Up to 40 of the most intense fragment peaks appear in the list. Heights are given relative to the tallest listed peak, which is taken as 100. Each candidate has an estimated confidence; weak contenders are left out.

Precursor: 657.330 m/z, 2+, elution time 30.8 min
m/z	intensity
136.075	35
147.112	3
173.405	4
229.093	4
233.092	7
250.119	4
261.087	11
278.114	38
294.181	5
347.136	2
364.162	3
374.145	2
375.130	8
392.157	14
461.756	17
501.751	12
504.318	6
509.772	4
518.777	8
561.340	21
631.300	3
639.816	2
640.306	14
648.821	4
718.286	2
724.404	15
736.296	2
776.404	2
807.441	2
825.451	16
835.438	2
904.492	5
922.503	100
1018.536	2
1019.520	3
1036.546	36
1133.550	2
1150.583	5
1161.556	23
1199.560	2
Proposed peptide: YNNPTYGPLFK - 0.99
Modified residues: none
Monoisotopic mass: 1312.6452 Da
Intensity explained: 83%
Bond coverage: 9 of 10
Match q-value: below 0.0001
Protein match: Periplasmic oligopeptide-binding protein (oppA, A0A0D8FXN5)
Residues: 357-367
Protein's organism: Ferrimicrobium acidiphilum
Specificity: one end was not made by the enzyme
Order taken from the database: P8-L9
What each peak is: Y immonium = 136.08, y1 = 147.11, int NN = 229.09, a2 = 250.12, b2-NH3 = 261.09, b2 = 278.11, y2 = 294.18, a3 = 364.16, b3-H2O = 374.15, b3-NH3 = 375.13, b3 = 392.16, y8²⁺ = 461.76, y4 = 504.32, y9-H2O²⁺ = 509.77, y9²⁺ = 518.78, y5 = 561.34, precursor-NH3²⁺ = 648.82, y6 = 724.40, b6-NH3 = 736.30, y7-H2O = 807.44, y7 = 825.45, y8-H2O = 904.49, y8 = 922.50, y9-H2O = 1018.54, y9-NH3 = 1019.52, y9 = 1036.55, y10 = 1150.58

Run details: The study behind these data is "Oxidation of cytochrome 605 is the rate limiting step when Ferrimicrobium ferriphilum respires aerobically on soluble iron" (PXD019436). In terms of species, the sample is from Ferrimicrobium acidiphilum DSM 19497. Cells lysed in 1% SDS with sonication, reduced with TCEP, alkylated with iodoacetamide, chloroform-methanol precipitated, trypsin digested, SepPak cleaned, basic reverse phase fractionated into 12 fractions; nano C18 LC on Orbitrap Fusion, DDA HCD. Sample conditions: strain: DSM 19497; material: cells. Protease used: trypsin. Precursors were fragmented using HCD; instrument: Orbitrap Fusion.